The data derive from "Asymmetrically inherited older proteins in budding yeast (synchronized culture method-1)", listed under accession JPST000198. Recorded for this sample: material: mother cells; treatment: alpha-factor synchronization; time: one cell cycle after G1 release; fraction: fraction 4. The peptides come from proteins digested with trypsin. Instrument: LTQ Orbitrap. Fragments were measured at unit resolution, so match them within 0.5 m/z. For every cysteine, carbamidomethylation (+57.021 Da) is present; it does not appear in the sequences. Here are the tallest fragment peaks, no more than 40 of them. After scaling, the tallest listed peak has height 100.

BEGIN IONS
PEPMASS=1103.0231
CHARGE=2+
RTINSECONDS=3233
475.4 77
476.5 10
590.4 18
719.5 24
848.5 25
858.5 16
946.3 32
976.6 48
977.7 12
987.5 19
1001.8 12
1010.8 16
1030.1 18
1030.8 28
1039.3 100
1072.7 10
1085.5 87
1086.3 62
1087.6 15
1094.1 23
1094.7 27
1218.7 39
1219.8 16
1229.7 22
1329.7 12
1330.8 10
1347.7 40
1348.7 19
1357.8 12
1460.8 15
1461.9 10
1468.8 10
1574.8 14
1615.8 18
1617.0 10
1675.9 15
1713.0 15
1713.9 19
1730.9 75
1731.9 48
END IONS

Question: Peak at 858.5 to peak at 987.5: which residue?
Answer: The separation is 129.0, consistent with glutamate (E) at residue mass 129.0.

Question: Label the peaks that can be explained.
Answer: 475.4 is y(3), 590.4 is y(4), 719.5 is y(5), 848.5 is y(6), 976.6 is y(7), 1218.7 is y(9), 1347.7 is y(10), 1460.8 is y(11), 1574.8 is y(12), 1675.9 is y(13), 946.3 is y(15)++, 1010.8 is y(16)++, 1039.3 is y(17)++, 858.5 is b(8), 987.5 is b(9), 1229.7 is b(11), 1357.8 is b(12), 1615.8 is b(14), 1730.9 is b(15), 1087.6 is y(8)-H2O, 1030.1 is y(17)-H2O++, 1468.8 is b(13)-H2O, 1713.0 is b(15)-H2O, 1713.9 is b(15)-NH3, 1329.7 is a(12) or y(10)-H2O, 1094.1 is precursor-H2O++, 476.5 is y(3) 13C, 977.7 is y(7) 13C, 1219.8 is y(9) 13C, 1348.7 is y(10) 13C, 1461.9 is y(11) 13C, 1731.9 is b(15) 13C

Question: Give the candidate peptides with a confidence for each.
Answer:
1) KGESQTNIEIEKEEDWNR - 0.99

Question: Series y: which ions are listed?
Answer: y3, y4, y5, y6, y7, y9, y10, y11, y12, y13, y15, y16 and y17.